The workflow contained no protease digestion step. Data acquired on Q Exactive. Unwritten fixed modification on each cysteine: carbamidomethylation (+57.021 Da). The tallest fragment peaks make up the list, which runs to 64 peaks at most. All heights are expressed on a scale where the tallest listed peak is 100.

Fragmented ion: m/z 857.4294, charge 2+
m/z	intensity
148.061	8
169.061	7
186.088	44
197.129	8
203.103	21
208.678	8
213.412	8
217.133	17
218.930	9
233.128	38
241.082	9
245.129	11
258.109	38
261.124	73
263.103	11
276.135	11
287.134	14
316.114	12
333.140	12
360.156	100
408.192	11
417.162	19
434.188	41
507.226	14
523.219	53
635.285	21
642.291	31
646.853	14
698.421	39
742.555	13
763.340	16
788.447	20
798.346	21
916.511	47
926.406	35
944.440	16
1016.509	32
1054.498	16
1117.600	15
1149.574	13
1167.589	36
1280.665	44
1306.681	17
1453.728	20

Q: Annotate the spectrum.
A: 360.156: PFD internal | 261.124: b2 | 523.219: b4 | 916.511: y9 | 1280.665: b11 | 186.088: QG internal | 434.188: y4 | 258.109: y2-H2O | 233.128: a2 | 1167.589: b10 | 926.406: b8 | 635.285: PFDFQ internal | 798.346: b6 | 788.447: y7 | 1453.728: y13 | 417.162: y4-NH3 | 217.133: PF-CO internal | 1054.498: b9 | 287.134: TGQ internal | 507.226: PFDF internal | 1149.574: b10-H2O | 316.114: y3-NH3 | 333.140: y3 | 276.135: FQ internal | 263.103: FD internal | 408.192: b3 | 245.129: PF internal | 148.061: y1

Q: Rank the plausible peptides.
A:
- YPFDFQGAKIITGQE	0.98

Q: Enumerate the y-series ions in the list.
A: y1, y3, y4, y7, y9 and y13.